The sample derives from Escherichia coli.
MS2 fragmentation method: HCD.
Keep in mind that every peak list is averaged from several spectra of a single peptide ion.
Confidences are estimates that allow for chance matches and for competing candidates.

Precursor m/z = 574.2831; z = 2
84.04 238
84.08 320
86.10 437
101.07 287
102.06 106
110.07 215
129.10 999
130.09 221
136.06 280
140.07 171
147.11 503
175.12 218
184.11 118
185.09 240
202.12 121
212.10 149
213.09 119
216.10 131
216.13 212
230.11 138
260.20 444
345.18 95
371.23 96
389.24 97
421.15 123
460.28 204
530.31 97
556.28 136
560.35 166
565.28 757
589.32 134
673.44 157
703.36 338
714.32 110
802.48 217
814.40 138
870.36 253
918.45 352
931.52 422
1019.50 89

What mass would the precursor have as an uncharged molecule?
1146.552 Da; that is (m/z − 1.00728) times 2.

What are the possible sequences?
QTSQNEAELK
Confidence: almost certain, 99%

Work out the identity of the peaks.
84.04: imm(E-H2O), 84.08: imm(K-NH3), 86.10: imm(L/I), 101.07: a1, 102.06: imm(E), 129.10: y1-H2O, 130.09: y1-NH3, 147.11: y1, 202.12: a2, 212.10: b2-H2O, 213.09: b2-NH3, 216.10: int SQ, 230.11: b2, 260.20: y2, 371.23: y3-H2O, 389.24: y3, 460.28: y4, 565.28: precursor-H2O++, 589.32: y5, 703.36: y6, 814.40: y7-NH3, 870.36: b8-H2O, 918.45: y8, 1019.50: y9

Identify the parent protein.
Nicotinamide riboside transporter PnuC (pnuC, P0AFK2), residues 91 to 100.

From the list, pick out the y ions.
y1, y2, y3, y4, y5, y6, y8 and y9.

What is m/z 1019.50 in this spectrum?
m/z 1019.50 is labelled y9, which refers to the last 9 residues (TSQNEAELK), charge 1+.